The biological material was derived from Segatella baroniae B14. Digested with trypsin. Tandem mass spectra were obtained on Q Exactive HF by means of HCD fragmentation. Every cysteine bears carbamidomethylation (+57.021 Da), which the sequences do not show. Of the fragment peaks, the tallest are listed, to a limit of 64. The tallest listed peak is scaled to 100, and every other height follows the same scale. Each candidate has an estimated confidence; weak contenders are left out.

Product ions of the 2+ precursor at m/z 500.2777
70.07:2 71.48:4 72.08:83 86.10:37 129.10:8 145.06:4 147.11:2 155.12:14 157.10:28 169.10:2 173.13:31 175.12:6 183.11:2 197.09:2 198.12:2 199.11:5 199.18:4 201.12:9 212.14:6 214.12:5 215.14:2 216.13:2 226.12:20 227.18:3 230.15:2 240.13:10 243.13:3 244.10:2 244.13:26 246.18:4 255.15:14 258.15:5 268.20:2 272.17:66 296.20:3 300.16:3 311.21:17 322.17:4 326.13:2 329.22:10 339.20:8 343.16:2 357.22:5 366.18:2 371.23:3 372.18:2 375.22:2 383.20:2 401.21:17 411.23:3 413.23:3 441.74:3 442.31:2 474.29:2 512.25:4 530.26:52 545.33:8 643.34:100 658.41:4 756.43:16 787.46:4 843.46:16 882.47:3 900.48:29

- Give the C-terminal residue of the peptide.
  R, arginine.

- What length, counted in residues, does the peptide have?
  It contains 9 residues.

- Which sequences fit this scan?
  VGSILEEPR
Confidence: secure

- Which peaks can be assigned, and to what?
  P immonium	70.07
V immonium	72.08
L/I immonium	86.10
a2+	129.10
int(GS)	145.06
b2+	157.10
int(SI-CO)	173.13
y1+	175.12
int(SI-H2O)	183.11
int(IL-CO)	199.18
int(SI)	201.12
int(LE-CO)	215.14
a3+	216.13
b3-H2O+	226.12
int(IL)	227.18
int(GSI-H2O)	240.13
int(LE)	243.13
b3+	244.13
y2-NH3+	255.15
int(GSI)	258.15
y2+	272.17
y5++	322.17
a4+	329.22
b4-H2O+	339.20
b4+	357.22
int(GSIL)	371.23
int(LEE)	372.18
y3-H2O+	383.20
y3+	401.21
y7-H2O++	413.23
y8-H2O++	441.74
y4-H2O+	512.25
y4+	530.26
y5+	643.34
y6+	756.43
y7+	843.46
y8-H2O+	882.47
y8+	900.48
Apparently also in the isolation window: VNELAVEVK, charge 2, m/z 500.79; its peaks: y1+ 147.11, b2+ 214.12, y2+ 246.18, b3+ 343.16, y3+ 375.22, y4+ 474.29, y5+ 545.33, y6+ 658.41, y7+ 787.46